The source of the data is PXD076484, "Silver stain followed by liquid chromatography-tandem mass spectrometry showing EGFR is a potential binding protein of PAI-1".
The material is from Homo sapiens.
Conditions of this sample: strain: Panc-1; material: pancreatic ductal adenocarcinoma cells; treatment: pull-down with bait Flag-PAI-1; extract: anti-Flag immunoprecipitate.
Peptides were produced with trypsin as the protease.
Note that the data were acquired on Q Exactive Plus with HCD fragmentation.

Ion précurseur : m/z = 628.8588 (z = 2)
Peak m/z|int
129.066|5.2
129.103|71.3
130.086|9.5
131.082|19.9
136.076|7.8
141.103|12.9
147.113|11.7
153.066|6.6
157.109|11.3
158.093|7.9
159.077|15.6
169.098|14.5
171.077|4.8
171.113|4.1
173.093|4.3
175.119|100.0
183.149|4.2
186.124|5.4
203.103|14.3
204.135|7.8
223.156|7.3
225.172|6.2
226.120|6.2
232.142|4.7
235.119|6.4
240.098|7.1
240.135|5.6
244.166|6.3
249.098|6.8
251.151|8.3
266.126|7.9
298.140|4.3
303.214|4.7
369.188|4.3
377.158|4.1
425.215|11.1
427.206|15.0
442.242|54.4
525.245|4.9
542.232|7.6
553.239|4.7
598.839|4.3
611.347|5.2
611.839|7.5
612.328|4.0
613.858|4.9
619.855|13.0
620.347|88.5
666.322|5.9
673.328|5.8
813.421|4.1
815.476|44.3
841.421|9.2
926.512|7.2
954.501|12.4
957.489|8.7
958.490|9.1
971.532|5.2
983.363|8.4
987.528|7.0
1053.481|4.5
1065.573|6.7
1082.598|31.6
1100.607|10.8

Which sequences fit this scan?
  RLGDSSGPALKR - near certain

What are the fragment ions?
{"175.119": "y1+", "303.214": "y2+", "815.476": "y8+", "987.528": "y10+", "1100.607": "y11+", "442.242": "b4+", "673.328": "b7+", "841.421": "b9+", "954.501": "b10+", "1082.598": "b11+", "157.109": "y1-H2O+", "158.093": "y1-NH3+", "425.215": "b4-NH3+", "1065.573": "b11-NH3+", "813.421": "a9+", "926.512": "a10+", "619.855": "prec-H2O++", "620.347": "prec-NH3++", "141.103": "internal PA-CO", "169.098": "internal PA", "171.113": "internal LG", "226.120": "internal GPA"}

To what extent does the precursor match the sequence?
The m/z calculates to 628.8571, so the error is +2.7 ppm.

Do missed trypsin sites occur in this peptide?
2, after R1 and K11.

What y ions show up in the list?
y1, y2, y8, y10 and y11.